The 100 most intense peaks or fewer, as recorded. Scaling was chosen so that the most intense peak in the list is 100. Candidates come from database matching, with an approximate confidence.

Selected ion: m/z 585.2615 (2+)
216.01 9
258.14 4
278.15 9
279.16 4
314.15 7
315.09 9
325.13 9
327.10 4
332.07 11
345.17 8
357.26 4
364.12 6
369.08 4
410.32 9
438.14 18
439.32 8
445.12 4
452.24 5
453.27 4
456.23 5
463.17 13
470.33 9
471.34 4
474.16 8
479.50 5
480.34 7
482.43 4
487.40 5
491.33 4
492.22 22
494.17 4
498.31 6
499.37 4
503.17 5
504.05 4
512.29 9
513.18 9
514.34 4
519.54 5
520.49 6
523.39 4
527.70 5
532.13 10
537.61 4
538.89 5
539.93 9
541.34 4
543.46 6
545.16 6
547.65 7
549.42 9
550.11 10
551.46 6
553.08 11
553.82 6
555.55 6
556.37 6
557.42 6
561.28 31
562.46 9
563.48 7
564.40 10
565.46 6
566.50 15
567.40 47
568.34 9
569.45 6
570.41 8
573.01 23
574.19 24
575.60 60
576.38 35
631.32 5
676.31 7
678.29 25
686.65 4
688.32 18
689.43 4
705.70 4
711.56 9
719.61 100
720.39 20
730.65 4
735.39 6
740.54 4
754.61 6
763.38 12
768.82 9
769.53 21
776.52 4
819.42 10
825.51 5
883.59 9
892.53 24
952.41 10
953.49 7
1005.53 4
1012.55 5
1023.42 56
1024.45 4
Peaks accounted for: 278.15 y2 +MQ, 494.17 y4 +SE, 678.29 y6 +SP, 258.14 b2 +KE, 345.17 b3 +S, 492.22 b4 +F, 676.31 b6 +SP, 763.38 b7 +S, 892.53 b8 +E, 1023.42 b9 +M, 574.19 y5-NH3, 327.10 b3-H2O, 474.16 b4-H2O, 561.28 b5-H2O, 1005.53 b9-H2O, 735.39 a7, 562.46 b5-H2O 13C
Putative peptide: KESFSPSEMQ
Estimated probability: 0.99
Other candidates: none
Modifications: none
Elemental formula: C49H76N12O19S
Theoretical neutral mass: 1168.5070 Da
Mass error: +1.2 ppm
Precursor neutral mass: 1168.508 Da
Residues whose order the peaks leave open: K1-E2, S5-P6

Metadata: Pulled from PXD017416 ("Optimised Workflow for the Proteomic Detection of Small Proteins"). Species of origin: Bacillus subtilis subsp. subtilis str. 168. The protein sample was treated with trypsin for digestion. Precursor fragmentation: CID. Fragment tolerance: 0.5 m/z.